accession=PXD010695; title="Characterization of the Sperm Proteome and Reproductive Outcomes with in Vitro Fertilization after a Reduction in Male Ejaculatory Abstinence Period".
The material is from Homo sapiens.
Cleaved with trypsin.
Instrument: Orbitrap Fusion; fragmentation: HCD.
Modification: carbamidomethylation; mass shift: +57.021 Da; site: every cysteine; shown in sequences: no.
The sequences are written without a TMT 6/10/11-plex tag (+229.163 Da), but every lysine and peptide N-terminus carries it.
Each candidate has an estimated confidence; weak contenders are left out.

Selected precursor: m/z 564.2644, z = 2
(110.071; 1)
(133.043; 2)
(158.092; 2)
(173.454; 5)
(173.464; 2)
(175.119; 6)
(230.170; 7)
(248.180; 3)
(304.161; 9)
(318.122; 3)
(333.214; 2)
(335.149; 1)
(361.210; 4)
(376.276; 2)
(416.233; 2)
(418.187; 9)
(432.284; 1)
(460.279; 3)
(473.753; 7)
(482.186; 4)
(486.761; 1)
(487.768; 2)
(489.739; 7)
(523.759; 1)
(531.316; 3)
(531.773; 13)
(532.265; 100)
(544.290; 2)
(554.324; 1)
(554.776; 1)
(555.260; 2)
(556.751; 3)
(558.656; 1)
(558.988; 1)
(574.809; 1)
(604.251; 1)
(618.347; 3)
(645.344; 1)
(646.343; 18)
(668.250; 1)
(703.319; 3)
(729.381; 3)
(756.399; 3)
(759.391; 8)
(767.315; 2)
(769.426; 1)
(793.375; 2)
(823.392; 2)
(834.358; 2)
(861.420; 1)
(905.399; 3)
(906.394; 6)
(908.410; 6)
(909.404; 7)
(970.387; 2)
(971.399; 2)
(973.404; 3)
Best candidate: MVADM(ox)CR - very strong
Chemical formula: C41[13C]4H79N12[15N]O14S3 | Precursor mass error: +0.6 ppm | Backbone bonds with an ion: 6 of 6 | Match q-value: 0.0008 | Order not fixed by the main ion series: none
Ions assigned:
- immonium C(cam), 133.043
- y1-NH3, 158.092
- y1, 175.119
- intact tag, 230.170
- y2-NH3, 318.122
- a1, 333.214
- y2, 335.149
- b1, 361.210
- y3-CH4SO, 418.187
- a2, 432.284
- b2, 460.279
- y3, 482.186
- b3, 531.316
- parent-CH4SO(2+), 532.265
- parent-H2O(2+), 555.260
- y5-CH4SO, 604.251
- a4, 618.347
- b4, 646.343
- y5, 668.250
- y6-CH4SO, 703.319
- b5-CH4SO, 729.381
- y6, 767.315
- b5, 793.375